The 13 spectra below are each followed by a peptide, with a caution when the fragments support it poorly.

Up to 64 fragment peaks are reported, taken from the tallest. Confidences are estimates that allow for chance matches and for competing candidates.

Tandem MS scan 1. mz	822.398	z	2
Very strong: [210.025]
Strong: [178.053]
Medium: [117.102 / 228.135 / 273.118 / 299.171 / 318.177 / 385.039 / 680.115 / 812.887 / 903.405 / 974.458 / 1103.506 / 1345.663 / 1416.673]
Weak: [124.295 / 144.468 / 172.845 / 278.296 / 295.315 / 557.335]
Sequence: VQALEEANND[+57.0215]LENK [very low, 15%]; or VQALEEANNDLE[+57.0215]NK [very low, 15%]
The fragments leave the site open.
Annotation, assuming the first: b2 = 228.135, b3 = 299.171, y7 = 903.405, y8 = 974.458, y9 = 1103.506, y12 = 1416.673

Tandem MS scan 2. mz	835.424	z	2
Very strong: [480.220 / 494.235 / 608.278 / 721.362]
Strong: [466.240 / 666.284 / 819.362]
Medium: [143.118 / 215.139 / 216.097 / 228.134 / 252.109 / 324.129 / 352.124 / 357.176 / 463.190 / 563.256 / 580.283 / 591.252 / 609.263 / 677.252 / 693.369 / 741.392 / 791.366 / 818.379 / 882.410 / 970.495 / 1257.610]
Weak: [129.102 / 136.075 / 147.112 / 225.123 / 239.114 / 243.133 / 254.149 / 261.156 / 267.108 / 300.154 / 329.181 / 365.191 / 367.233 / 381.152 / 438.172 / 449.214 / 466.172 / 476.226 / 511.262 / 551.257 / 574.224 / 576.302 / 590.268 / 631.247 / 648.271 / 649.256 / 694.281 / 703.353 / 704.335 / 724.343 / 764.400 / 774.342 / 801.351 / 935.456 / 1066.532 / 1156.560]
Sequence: ELGITE[+57.0215]TQGFYINK [low, 40%]
Annotation: y1-H2O = 129.102, Y immonium = 136.075, y1 = 147.112, a2 = 215.139, b2-H2O = 225.123, b2 = 243.133, y2 = 261.156, b3 = 300.154, y6 = 741.392, y8 = 970.495, y9 = 1156.560, y10 = 1257.610

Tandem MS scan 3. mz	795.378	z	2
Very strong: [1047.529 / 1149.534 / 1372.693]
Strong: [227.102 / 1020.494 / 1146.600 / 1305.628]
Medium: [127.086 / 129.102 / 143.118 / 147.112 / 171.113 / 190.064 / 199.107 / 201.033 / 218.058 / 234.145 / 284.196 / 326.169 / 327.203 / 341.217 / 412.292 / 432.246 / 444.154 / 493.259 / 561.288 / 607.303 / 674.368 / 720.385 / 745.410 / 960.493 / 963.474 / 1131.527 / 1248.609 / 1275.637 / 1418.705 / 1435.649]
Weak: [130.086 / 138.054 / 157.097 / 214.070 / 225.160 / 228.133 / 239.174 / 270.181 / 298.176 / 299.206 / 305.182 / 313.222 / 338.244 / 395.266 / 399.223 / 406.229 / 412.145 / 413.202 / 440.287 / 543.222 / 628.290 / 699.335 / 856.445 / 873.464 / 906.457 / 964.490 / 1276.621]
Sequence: GC[+57.0215]PEVSSQALED[+57.0215]LK [moderate, 65%]
Annotation: y1-H2O = 129.102, y1-NH3 = 130.086, y1 = 147.112, a2 = 190.064, b2 = 218.058, int(PEV) = 326.169, int(PEVS) = 413.202, y3 = 432.246, b4 = 444.154, b5 = 543.222, y4 = 561.288, int(PEVSSQ) = 628.290, y5 = 674.368, y6 = 745.410, y7-NH3 = 856.445, y7 = 873.464, y8 = 960.493, y9 = 1047.529, y10 = 1146.600, y11 = 1275.637, y12 = 1372.693

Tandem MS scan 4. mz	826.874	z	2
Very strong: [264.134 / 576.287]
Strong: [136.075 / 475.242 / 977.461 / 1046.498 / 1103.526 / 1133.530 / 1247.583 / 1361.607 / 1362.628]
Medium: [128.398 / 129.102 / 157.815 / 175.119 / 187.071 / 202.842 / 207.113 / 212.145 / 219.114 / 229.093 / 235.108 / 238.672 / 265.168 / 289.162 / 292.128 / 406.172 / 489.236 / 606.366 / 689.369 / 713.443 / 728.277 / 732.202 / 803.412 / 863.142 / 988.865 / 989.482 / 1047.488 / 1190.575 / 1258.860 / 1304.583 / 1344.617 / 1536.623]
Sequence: no reliable match

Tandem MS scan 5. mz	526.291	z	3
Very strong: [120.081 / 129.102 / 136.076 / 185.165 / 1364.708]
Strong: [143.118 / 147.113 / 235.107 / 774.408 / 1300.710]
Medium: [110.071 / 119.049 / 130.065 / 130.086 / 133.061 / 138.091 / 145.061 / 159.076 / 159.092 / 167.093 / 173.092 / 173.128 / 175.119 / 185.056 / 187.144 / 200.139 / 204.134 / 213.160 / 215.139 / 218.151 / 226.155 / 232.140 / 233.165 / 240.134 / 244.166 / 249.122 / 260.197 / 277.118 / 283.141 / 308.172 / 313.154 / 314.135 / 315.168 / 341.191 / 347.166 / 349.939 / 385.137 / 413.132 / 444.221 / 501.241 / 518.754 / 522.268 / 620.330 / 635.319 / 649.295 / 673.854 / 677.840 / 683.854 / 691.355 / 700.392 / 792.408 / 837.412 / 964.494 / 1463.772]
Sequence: LVGTDSKM[+15.9949]D[+57.0215]IALLK [very low, 15%]; or LVGTD[+57.0215]SKM[+15.9949]DIALLK [very low, 15%]
The fragments leave the site open.
Annotation, assuming the first: y1-H2O = 129.102, y1-NH3 = 130.086, y1 = 147.113, a2 = 185.165, y3^2+ = 187.144, b2 = 213.160, y2 = 260.197, y12-H2O^2+ = 673.854, y12-CH4SO = 1300.710, y12 = 1364.708, y13 = 1463.772

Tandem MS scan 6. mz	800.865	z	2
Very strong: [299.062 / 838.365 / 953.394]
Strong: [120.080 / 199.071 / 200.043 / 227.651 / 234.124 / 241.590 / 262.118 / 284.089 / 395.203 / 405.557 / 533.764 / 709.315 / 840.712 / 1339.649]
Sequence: unassigned

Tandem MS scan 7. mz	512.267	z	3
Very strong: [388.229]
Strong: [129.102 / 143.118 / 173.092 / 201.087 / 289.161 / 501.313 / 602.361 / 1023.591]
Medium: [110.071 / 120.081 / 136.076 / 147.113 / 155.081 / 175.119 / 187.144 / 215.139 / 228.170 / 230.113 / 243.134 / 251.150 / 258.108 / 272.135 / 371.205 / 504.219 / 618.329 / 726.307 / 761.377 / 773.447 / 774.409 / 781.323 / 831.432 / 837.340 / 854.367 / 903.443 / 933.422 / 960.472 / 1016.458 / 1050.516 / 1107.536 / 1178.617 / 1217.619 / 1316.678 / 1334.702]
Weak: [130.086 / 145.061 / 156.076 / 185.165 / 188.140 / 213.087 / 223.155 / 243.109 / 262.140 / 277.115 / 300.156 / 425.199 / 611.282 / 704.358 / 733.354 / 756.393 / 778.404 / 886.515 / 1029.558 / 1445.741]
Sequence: AEVKFEGD[+57.0215]TLVNR [moderate, 70%]
Annotation: F immonium = 120.081, a2 = 173.092, y1 = 175.119, int(TL-CO) = 187.144, b2 = 201.087, int(TL) = 215.139, int(VK) = 228.170, y2-NH3 = 272.135, int(FE) = 277.115, y2 = 289.161, b3 = 300.156, y3-NH3 = 371.205, y3 = 388.229, y4 = 501.313, y5 = 602.361, b6 = 704.358, y6-H2O = 756.393, b7 = 761.377, y6 = 774.409, y7 = 831.432, b8 = 933.422, y8 = 960.472, b9-H2O = 1016.458, y9 = 1107.536, y10-H2O = 1217.619, y11 = 1334.702, y12-H2O = 1445.741

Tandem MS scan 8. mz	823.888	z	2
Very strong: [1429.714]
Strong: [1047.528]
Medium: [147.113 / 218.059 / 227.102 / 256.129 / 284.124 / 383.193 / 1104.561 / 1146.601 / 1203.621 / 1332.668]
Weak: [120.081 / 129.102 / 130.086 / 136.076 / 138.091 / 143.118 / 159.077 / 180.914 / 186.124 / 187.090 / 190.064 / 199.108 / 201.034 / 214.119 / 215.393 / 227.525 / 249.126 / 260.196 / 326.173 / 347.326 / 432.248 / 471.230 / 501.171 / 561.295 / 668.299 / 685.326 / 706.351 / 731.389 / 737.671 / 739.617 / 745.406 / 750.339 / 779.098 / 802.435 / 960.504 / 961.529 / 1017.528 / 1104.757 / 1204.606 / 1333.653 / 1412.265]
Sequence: GC[+57.0215]PSLDADKDGVLD[+57.0215]K [very low, 30%]
Annotation: y1-H2O = 129.102, y1-NH3 = 130.086, y1 = 147.113, a2 = 190.064, b2 = 218.059, y3 = 432.248, y13-H2O^2+ = 706.351, y9 = 1017.528, y12 = 1332.668, y13 = 1429.714

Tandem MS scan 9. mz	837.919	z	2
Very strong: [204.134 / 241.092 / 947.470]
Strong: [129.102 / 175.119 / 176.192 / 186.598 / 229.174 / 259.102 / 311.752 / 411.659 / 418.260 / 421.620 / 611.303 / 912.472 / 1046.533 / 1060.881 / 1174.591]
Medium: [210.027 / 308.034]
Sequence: NGSIEQVE[+57.0215]QQSTLGK [very low, 35%]
Annotation: y1-H2O = 129.102, y2 = 204.134, b3-H2O = 241.092, b3 = 259.102, y4 = 418.260, y8 = 947.470, y9 = 1046.533, y10 = 1174.591

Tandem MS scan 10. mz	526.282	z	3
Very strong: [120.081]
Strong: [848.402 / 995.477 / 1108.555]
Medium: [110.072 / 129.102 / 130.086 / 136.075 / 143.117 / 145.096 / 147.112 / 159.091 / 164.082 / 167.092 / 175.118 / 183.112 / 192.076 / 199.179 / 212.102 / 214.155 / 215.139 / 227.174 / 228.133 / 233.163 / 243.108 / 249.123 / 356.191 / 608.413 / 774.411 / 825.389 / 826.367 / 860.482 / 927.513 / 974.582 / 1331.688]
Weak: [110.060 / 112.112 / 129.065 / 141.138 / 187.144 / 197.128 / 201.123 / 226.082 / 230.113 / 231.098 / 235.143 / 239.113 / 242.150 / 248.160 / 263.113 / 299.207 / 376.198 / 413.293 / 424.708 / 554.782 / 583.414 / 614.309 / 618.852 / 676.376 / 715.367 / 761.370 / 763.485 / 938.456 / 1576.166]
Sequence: LNQIIFSFC[+57.0215]H[+57.0215]LK [moderate, 65%]
Annotation: H immonium = 110.072, F immonium = 120.081, y1-H2O = 129.102, y1-NH3 = 130.086, y1 = 147.112, int(II-CO) = 199.179, int(QI-CO) = 214.155, int(II) = 227.174, b2 = 228.133, int(QI) = 242.150, int(NQ) = 243.108, b3 = 356.191, y6^2+ = 424.708, y8^2+ = 554.782, y4 = 614.309, y5 = 761.370, y6 = 848.402, y7 = 995.477, y8 = 1108.555, y10-H2O = 1331.688

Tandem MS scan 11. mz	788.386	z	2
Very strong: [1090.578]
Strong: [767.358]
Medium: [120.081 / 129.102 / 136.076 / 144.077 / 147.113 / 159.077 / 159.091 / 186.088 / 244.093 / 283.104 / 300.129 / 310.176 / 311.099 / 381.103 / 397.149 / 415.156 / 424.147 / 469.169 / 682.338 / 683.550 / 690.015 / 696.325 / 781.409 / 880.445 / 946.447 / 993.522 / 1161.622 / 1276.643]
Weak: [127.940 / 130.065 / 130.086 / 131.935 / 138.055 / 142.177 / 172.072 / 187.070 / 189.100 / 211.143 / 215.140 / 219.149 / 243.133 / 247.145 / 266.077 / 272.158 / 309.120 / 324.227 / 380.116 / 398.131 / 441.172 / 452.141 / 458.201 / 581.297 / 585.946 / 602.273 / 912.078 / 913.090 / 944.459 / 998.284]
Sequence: NGQDAPLIADD[+57.0215]VYK [moderate, 65%]; or NGQDAPLIAD[+57.0215]DVYK [very low, 5%]
The fragments leave the site open.
Annotation, assuming the first: y1-H2O = 129.102, y1-NH3 = 130.086, Y immonium = 136.076, a2 = 144.077, y1 = 147.113, int(DA-CO) = 159.077, b2 = 172.072, int(GQ) = 186.088, int(DA) = 187.070, int(PL) = 211.143, int(QD) = 244.093, b3-NH3 = 283.104, b3 = 300.129, y2 = 310.176, int(PLI) = 324.227, b4-H2O = 397.149, b4-NH3 = 398.131, b4 = 415.156, b5-NH3 = 469.169, y4 = 581.297, int(PLIADD[+57.0215]) = 682.338, b7 = 696.325, y6 = 767.358, b9 = 880.445, y8 = 993.522, y9 = 1090.578, y10 = 1161.622, y11 = 1276.643

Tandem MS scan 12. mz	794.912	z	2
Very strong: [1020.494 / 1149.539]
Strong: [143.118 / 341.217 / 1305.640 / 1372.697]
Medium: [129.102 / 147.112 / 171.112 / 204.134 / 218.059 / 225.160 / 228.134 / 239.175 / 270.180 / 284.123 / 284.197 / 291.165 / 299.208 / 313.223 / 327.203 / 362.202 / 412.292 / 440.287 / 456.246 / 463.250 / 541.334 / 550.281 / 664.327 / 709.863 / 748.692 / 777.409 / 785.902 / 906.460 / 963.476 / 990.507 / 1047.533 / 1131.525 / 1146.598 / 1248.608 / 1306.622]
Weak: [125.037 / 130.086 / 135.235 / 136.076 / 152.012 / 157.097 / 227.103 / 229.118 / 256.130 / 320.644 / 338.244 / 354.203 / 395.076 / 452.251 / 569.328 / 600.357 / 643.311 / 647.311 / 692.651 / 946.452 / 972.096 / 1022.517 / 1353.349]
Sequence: unidentified

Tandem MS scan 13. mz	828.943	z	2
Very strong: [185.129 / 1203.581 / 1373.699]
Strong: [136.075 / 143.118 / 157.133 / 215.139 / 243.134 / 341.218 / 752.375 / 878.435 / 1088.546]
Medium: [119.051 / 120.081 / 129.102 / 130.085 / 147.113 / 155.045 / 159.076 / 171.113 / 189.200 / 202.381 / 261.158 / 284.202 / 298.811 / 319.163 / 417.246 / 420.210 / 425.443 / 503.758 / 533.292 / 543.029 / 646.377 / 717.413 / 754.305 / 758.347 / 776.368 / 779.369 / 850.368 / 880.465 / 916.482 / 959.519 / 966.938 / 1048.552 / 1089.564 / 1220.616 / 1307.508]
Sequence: AIVGIDENQALLTS[+27.9949]GK [high, 85%]
Chemical formula: C71H121N19O26 | Calculated monoisotopic mass: 1655.8730 Da | Organism: Flavobacterium johnsoniae | Stretches of unproven order: A1-I2, N8-Q9, S14-G15
Annotation: y1-H2O = 129.102, y1-NH3 = 130.085, int(GI-CO) = 143.118, y1 = 147.113, a2 = 157.133, int(GI) = 171.113, b2 = 185.129, int(LT) = 215.139, b3 = 284.202, y3 = 319.163, b4 = 341.218, y4 = 420.210, y5 = 533.292, y6 = 646.377, y7 = 717.413, y9 = 959.519, y10 = 1088.546, y11 = 1203.581, y13 = 1373.699

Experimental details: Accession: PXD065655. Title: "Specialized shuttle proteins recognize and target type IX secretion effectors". The sample material stems from Flavobacterium johnsoniae. Proteins were subjected to digestion with trypsin. Instrument = Q Exactive Plus. Fragment peaks have been charge-reduced to 1+ wherever their charge could be determined.